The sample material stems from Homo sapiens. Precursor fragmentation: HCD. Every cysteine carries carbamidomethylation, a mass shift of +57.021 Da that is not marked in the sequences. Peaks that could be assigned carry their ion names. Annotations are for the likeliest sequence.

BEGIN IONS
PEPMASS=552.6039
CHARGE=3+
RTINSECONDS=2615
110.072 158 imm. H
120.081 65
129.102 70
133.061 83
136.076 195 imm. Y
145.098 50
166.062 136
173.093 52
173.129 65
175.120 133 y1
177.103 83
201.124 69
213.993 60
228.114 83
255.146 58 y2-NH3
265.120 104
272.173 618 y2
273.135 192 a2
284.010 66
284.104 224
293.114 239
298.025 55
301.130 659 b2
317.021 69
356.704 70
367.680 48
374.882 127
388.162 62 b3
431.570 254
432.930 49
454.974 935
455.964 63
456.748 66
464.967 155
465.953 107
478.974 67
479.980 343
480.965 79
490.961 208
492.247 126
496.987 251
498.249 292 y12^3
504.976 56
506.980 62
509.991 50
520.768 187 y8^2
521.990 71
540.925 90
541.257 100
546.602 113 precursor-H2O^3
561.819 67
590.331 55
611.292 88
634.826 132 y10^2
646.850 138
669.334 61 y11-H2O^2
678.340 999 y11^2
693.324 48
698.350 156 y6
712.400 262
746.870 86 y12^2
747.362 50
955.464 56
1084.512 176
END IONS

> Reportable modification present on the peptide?
No reportable modification.

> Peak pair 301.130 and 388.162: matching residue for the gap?
Peak-to-peak difference 87.032; matches serine (S), residue mass 87.032.

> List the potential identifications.
#1 YHSVEWRPAEEPR (99%)